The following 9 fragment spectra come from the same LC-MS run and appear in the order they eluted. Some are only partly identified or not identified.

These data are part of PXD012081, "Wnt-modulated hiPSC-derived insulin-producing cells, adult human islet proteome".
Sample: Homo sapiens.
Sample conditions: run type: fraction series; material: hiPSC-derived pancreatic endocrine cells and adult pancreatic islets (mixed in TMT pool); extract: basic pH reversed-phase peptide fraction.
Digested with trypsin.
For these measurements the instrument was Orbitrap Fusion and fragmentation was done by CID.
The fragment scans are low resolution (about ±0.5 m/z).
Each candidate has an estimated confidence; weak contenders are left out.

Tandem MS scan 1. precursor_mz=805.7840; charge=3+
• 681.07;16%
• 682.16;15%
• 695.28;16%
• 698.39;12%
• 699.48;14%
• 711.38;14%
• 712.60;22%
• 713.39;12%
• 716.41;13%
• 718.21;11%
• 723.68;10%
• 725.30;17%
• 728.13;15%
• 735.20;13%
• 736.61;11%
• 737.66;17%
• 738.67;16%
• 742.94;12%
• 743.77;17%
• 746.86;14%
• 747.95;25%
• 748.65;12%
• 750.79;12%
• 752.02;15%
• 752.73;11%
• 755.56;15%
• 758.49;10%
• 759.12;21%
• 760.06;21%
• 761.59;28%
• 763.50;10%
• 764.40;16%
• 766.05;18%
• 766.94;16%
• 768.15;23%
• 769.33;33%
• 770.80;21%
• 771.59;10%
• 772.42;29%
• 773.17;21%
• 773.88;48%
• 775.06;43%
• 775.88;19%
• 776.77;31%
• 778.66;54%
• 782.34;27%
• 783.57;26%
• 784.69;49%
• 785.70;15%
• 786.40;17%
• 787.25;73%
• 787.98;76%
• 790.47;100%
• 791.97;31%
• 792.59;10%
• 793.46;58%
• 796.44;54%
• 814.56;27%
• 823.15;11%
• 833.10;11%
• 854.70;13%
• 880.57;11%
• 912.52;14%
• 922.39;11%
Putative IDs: no peptide assigned

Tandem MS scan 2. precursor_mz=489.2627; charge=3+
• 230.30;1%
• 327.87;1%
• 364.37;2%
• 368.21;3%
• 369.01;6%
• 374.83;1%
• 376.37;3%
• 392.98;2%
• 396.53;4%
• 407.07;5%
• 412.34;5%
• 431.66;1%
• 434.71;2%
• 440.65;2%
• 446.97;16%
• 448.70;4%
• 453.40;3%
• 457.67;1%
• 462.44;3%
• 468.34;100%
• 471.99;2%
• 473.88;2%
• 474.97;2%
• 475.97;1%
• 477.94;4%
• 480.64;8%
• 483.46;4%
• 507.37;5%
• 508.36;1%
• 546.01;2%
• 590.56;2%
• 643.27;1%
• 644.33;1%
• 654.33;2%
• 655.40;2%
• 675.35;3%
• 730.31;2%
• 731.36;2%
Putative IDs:
1) [+229.1629]-ANLM[+15.9949]HM[+15.9949]MK[+229.1629] (85%)
2) [+229.1629]-ANLM[+15.9949]HMM[+15.9949]K[+229.1629] (5%)
Too few site-determining ions to place the modification firmly.
Modified residues: a TMT 6/10/11-plex tag on the N-terminus, oxidation on M4, oxidation on M6 and a TMT 6/10/11-plex tag on K8
Matched intensity: 17%
Annotation under the best match:
y1: 376.37
y4^2+: 396.53
b5^2+: 407.07
b6^2+: 480.64
prec-H2O^3+: 483.46
y2: 507.37
y2 isotope: 508.36
y3: 654.33
b4: 675.35

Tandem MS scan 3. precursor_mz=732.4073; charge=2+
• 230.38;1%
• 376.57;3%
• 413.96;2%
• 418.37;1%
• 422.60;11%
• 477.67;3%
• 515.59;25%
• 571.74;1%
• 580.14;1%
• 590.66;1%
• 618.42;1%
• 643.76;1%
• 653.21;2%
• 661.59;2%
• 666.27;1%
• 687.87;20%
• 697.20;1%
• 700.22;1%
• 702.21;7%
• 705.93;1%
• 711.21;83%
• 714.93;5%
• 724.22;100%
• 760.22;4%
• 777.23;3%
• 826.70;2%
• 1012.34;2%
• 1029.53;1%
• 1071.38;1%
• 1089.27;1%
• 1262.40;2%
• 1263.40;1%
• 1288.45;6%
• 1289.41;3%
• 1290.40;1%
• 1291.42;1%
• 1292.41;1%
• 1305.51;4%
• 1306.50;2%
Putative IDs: unassigned

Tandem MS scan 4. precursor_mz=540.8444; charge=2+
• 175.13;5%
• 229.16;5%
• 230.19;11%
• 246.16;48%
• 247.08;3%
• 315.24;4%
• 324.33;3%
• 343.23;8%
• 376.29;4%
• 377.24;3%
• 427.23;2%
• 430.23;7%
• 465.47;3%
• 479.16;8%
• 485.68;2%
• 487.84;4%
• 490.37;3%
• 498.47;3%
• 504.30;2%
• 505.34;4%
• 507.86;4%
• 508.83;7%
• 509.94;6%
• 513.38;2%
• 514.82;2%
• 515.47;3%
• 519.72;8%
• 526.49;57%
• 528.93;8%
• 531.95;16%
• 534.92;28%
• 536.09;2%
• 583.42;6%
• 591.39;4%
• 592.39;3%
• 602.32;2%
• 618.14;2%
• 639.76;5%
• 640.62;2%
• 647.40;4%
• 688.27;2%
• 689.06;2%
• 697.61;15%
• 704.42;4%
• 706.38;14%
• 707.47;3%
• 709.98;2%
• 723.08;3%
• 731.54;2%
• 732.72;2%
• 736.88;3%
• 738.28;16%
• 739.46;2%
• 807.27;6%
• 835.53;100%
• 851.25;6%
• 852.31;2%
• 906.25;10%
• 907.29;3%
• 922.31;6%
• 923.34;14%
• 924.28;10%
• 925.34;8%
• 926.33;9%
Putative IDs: no reliable match

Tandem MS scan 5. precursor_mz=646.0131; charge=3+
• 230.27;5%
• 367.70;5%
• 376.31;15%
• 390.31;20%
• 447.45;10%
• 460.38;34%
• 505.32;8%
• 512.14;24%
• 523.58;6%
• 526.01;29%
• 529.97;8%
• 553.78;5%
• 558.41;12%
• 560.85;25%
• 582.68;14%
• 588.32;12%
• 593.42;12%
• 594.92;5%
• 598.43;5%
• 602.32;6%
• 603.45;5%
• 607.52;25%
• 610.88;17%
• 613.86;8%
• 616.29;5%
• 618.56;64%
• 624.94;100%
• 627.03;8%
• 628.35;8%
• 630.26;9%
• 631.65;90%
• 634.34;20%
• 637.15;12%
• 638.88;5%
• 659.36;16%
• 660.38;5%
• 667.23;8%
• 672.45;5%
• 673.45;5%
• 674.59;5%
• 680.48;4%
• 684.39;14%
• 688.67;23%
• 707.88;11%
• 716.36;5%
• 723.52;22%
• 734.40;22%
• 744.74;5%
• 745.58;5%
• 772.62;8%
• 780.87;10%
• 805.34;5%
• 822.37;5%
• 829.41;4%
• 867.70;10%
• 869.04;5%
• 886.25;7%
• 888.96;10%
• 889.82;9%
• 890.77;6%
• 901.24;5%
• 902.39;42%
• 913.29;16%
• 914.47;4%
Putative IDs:
1) [+229.1629]-ILLDNDHYAM[+15.9949]EK[+229.1629] (45%)
2) anything else (55%)
Annotation:
y1: 376.31
y2: 505.32
y6^2+: 512.14
b7^2+: 526.01
b8^2+: 607.52
y8^2+: 627.03
b4 or y9^2+: 684.39
b10^2+: 716.36
y4: 723.52
b11^2+: 780.87

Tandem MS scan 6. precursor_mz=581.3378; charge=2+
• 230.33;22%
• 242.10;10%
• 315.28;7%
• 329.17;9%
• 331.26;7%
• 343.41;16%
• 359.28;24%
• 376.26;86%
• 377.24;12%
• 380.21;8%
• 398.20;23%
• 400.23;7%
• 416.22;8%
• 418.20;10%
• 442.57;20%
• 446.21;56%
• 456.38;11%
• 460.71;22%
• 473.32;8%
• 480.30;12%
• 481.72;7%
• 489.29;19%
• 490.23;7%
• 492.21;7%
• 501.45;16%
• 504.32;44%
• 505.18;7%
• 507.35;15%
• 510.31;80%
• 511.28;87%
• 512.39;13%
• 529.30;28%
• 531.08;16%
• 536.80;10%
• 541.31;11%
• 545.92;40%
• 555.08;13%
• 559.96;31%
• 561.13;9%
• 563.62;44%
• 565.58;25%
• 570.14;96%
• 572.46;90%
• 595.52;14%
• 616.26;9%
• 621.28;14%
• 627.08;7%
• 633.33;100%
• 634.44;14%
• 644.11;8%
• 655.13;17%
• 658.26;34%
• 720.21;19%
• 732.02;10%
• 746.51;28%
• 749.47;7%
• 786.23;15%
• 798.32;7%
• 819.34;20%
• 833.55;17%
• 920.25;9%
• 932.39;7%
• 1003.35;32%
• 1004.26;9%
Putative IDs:
1) [+229.1629]-LVSELESR (30%)
2) anything else (70%)
Annotation:
a1: 315.28
b1: 343.41
a3: 501.45
y4: 504.32
y4 isotope: 505.18
b3-H2O: 511.28
b3-H2O isotope: 512.39
b3: 529.30
prec-H2O^2+: 572.46
y5-NH3: 616.26
y5: 633.33
y5 isotope: 634.44
b4: 658.26
y6: 720.21
y7: 819.34

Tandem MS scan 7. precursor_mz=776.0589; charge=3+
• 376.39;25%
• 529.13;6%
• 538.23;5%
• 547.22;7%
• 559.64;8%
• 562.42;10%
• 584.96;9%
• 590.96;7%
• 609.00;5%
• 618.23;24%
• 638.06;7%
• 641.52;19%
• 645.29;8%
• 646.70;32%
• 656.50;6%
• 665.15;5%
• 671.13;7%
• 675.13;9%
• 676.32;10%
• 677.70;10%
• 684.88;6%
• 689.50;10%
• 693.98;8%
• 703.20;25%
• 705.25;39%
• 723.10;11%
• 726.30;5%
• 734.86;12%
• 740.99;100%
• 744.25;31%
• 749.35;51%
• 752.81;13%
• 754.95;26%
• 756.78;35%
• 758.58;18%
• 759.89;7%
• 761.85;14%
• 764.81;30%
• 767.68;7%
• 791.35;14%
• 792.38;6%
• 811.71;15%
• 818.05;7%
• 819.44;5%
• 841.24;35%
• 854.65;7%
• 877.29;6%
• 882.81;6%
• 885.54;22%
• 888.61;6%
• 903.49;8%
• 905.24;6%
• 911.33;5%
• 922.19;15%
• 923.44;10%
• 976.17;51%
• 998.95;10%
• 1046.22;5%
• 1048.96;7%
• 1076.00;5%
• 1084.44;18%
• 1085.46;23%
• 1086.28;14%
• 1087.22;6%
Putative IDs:
1) [+229.1629]-VQQATSENM[+15.9949]GLMDNWK[+229.1629] (90%)
Modified residues: a TMT 6/10/11-plex tag on the N-terminus, oxidation on M9 and a TMT 6/10/11-plex tag on K16
Matched intensity: 24%
Annotation:
y1: 376.39
y2: 562.42
b9^2+: 618.23
b10^2+: 646.70
b4: 656.50
y3: 676.32
y9^2+: 677.70
b11^2+: 703.20
y4: 791.35
y4 isotope: 792.38
b14^2+: 882.81
y5: 922.19
b15^2+: 976.17

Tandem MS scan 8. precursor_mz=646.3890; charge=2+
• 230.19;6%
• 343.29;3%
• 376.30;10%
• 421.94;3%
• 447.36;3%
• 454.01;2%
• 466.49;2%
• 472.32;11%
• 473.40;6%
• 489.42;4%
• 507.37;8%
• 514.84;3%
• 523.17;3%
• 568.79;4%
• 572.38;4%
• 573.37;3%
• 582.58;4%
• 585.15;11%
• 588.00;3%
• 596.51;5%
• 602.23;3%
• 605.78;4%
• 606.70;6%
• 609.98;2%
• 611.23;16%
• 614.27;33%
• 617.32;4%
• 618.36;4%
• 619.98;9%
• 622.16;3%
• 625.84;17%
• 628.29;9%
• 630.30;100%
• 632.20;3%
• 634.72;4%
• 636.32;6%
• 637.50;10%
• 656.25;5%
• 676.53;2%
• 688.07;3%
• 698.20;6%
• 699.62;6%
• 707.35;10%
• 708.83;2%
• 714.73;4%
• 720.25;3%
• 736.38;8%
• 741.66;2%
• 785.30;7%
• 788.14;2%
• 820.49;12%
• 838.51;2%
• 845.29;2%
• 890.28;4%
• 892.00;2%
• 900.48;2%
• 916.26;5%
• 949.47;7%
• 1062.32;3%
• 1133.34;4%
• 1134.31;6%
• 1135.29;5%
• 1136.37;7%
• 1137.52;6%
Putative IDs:
1) [+229.1629]-LELAEMK[+229.1629] (85%)
2) anything else (15%)
Modified residues: a TMT 6/10/11-plex tag on the N-terminus and a TMT 6/10/11-plex tag on K7
Matched intensity: 24%
Annotation:
b1: 343.29
y1: 376.30
b2: 472.32
y2: 507.37
b3: 585.15
y3-H2O: 618.36
a4: 628.29
y3: 636.32
prec-H2O^2+: 637.50
b4: 656.25
y4: 707.35
b5: 785.30
y5: 820.49
y6: 949.47

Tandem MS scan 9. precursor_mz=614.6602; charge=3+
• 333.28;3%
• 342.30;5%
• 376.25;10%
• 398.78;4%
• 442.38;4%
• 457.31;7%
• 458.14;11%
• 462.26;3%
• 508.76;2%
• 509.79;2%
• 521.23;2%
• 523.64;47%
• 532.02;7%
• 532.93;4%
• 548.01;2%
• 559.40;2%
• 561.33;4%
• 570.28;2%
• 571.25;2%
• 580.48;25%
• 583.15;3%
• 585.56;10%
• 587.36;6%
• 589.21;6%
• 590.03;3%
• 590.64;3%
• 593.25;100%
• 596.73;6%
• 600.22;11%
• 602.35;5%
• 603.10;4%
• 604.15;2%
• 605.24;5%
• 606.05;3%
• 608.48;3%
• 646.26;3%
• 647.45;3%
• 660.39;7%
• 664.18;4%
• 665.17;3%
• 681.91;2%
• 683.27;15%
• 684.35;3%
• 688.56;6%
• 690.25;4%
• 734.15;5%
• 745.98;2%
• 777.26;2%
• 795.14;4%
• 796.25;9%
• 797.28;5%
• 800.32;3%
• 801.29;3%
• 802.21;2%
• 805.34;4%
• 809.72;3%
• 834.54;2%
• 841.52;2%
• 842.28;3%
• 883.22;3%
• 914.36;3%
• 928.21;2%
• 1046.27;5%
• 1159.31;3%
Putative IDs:
1) [+229.1629]-GTFYQGYLC[+57.0215]FK[+229.1629] (80%)
2) anything else (20%)
Annotation:
y1: 376.25
y6^2+: 508.76
b7^2+: 523.64
b8^2+: 580.48
y3: 683.27
y3 isotope: 684.35
y4: 796.25
y4 isotope: 797.28
b6: 883.22